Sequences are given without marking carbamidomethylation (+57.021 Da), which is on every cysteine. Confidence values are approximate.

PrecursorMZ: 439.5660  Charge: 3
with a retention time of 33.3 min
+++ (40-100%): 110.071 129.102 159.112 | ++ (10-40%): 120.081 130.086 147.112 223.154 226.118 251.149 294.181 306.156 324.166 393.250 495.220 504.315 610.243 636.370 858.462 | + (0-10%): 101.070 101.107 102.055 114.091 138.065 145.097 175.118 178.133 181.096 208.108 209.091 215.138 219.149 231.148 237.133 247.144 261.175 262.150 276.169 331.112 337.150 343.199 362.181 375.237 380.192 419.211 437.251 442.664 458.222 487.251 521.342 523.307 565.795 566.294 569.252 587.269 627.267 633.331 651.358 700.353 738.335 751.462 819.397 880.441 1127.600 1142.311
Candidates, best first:
  SVHIEDDKVFK, 99%
Theoretical neutral mass: 1315.6772 Da
Backbone bonds with an ion: 9 of 10
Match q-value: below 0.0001
Source protein: Nucleotide sugar dehydrogenase (HMPREF9195_00266, A0AA87NT00)
Annotation:
147.112	y1
294.181	y2
393.250	y3
521.342	y4
261.175	y4(2+)
636.370	y5
880.441	y7
565.795	y9(2+)
324.166	b3
437.251	b4
566.294	b5
129.102	y1-H2O
130.086	y1-NH3
276.169	y2-H2O
375.237	y3-H2O
504.315	y4-NH3
306.156	b3-H2O
159.112	a2
219.149	int. VF-CO
223.154	int. HI-CO
237.133	int. VH
247.144	int. VF
251.149	int. HI
343.199	int. DKV
362.181	int. HIE-H2O
380.192	int. HIE
458.222	int. DDKV
495.220	int. HIED
101.107	imm(K)
102.055	imm(E)
110.071	imm(H)
120.081	imm(F)

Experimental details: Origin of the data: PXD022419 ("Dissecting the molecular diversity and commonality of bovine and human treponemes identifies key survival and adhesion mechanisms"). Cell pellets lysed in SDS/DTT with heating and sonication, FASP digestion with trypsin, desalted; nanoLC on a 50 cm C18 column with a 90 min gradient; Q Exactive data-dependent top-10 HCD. The sample: material: cell pellet. Proteolytic enzyme: trypsin. The experiment used Q Exactive as its mass spectrometer.